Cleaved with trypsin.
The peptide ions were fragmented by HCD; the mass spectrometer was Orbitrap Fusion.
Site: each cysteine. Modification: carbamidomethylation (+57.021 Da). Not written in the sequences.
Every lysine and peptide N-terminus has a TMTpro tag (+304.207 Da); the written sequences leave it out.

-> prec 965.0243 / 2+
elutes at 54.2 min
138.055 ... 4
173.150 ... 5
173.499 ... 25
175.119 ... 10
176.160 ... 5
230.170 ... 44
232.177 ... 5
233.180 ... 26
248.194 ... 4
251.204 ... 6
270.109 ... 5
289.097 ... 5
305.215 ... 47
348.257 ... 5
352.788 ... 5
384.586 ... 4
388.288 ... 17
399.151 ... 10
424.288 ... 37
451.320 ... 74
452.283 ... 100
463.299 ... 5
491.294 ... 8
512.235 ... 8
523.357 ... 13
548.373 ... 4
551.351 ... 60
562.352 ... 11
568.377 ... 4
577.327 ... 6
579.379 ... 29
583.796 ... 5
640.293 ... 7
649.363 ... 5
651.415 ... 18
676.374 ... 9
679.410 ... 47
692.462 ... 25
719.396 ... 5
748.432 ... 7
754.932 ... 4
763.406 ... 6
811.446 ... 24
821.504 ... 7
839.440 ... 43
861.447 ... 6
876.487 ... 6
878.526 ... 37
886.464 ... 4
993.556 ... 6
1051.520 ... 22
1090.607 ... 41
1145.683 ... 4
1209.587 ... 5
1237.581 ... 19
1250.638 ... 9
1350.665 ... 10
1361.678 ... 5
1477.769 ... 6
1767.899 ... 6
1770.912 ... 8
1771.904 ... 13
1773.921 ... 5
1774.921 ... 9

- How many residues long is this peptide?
  Peptide length = 11 residues.

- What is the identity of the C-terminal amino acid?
  Lysine, K.

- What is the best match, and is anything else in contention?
  FVQCPDGELQK - firm

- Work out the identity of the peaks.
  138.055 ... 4 ?
173.150 ... 5 ?
173.499 ... 25 ?
175.119 ... 10 ?
176.160 ... 5 ?
230.170 ... 44 ?
232.177 ... 5 ?
233.180 ... 26 ?
248.194 ... 4 ?
251.204 ... 6 ?
270.109 ... 5 PDG internal
289.097 ... 5 QC internal
305.215 ... 47 tag ion
348.257 ... 5 ?
352.788 ... 5 ?
384.586 ... 4 ?
388.288 ... 17 ?
399.151 ... 10 PDGE internal
424.288 ... 37 a1
451.320 ... 74 y1
452.283 ... 100 b1
463.299 ... 5 ?
491.294 ... 8 ?
512.235 ... 8 PDGEL internal
523.357 ... 13 a2
548.373 ... 4 ?
551.351 ... 60 b2
562.352 ... 11 y2-NH3
568.377 ... 4 ?
577.327 ... 6 ?
579.379 ... 29 y2
583.796 ... 5 ?
640.293 ... 7 PDGELQ internal
649.363 ... 5 ?
651.415 ... 18 a3
676.374 ... 9 ?
679.410 ... 47 b3
692.462 ... 25 y3
719.396 ... 5 ?
748.432 ... 7 ?
754.932 ... 4 ?
763.406 ... 6 ?
811.446 ... 24 a4
821.504 ... 7 y4
839.440 ... 43 b4
861.447 ... 6 ?
876.487 ... 6 ?
878.526 ... 37 y5
886.464 ... 4 ?
993.556 ... 6 y6
1051.520 ... 22 b6
1090.607 ... 41 y7
1145.683 ... 4 ?
1209.587 ... 5 a8
1237.581 ... 19 b8
1250.638 ... 9 y8
1350.665 ... 10 b9
1361.678 ... 5 y9-NH3
1477.769 ... 6 y10
1767.899 ... 6 ?
1770.912 ... 8 ?
1771.904 ... 13 ?
1773.921 ... 5 ?
1774.921 ... 9 ?

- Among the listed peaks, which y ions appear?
  y1, y2, y3, y4, y5, y6, y7, y8 and y10.

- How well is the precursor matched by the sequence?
  We calculate m/z 965.0234, so the error is +0.9 ppm.

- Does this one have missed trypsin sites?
  Count: 0.